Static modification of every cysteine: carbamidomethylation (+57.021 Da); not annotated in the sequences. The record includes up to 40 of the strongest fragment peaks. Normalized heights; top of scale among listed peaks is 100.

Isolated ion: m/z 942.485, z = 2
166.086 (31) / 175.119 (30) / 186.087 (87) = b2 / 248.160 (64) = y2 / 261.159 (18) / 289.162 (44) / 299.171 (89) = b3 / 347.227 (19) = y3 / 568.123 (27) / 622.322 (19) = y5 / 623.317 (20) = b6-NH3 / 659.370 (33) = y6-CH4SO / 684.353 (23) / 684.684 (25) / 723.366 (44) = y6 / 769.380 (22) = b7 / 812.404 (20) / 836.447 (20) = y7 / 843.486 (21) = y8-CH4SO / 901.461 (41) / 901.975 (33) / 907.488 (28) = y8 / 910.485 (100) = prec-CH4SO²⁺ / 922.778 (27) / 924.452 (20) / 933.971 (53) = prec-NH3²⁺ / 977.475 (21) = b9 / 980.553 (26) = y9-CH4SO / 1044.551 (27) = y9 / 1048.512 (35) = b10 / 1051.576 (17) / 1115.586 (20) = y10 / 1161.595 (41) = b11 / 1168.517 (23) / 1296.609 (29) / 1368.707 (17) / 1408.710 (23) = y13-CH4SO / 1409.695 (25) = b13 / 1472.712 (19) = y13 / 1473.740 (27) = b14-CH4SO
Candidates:
- ANLLNNEAHAITM[Oxidation]QVTK, 99%
PTMs: oxidation on M13
Calculated mass: 1882.9571 Da
Explained intensity: 68%
Cleavages seen: 12 of 16
Protein: ATP-dependent DNA helicase Q1 (RECQL, P46063)
Residues: 576-592
Species: Homo sapiens
Observed mass: 1882.955 Da
Residues whose order the peaks leave open: A1-N2, N5-E7, T16-K17

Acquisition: The sample originates from Homo sapiens. Experimental condition: strain: SNU175. The digesting enzyme was trypsin. Fragment ions were generated by HCD.